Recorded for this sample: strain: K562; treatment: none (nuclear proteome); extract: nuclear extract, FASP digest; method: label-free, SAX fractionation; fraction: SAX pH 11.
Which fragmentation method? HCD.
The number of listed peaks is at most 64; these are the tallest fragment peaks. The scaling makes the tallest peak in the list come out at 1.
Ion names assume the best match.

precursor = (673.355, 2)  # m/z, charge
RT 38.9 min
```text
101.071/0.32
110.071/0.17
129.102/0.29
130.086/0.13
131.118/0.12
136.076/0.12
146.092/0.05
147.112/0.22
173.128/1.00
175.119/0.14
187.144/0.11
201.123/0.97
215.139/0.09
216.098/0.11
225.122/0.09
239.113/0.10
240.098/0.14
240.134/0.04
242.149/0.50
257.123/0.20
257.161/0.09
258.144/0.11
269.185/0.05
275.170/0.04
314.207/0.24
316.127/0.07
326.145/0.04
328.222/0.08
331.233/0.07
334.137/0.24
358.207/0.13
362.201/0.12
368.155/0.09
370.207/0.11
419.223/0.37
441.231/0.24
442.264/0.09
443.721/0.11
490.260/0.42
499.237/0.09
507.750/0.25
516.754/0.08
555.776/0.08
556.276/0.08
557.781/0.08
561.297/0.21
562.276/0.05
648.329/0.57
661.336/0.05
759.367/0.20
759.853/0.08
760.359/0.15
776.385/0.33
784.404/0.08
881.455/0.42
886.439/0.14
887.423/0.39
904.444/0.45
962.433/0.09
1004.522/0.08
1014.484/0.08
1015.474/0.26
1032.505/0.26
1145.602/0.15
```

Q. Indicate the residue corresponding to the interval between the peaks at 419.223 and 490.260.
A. It works out to 71.037, which fits alanine (A) (residue mass 71.037).

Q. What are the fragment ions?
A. y1 +K (147.112) | y2 +Q (275.170) | y3 +S (362.201) | y4 +G (419.223) | y5 +A (490.260) | y6 +A (561.297) | y7 +S (648.329) | y8 +Q (776.385) | y9 +Q (904.444) | y10 +Q (1032.505) | y10^2 (516.754) | b2 +SL (201.123) | b3 +L (314.207) | b4 +Q (442.264) | y1-H2O (129.102) | y1-NH3 (130.086) | y2-H2O (257.161) | y2-NH3 (258.144) | y8-NH3 (759.367) | y9-H2O (886.439) | y9-NH3 (887.423) | y9-H2O^2 (443.721) | y10-H2O (1014.484) | y10-NH3 (1015.474) | y10-H2O^2 (507.750) | a2 (173.128) | internal QS (216.098) | internal LQ (242.149) | internal QQ (257.123) | internal LQQ (370.207) | imm. Q (101.071)

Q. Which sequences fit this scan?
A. SLLQQQSAAGSQK
Estimated confidence: very high, 99%

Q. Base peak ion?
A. The identity of the m/z 173.128 peak is a2: the first 2 residues (SL), charge 1+, minus CO.

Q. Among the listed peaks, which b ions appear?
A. b2, b3 and b4.

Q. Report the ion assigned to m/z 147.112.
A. m/z: 147.112 | Ion: y1 | Description: the last residue (K), charge 1+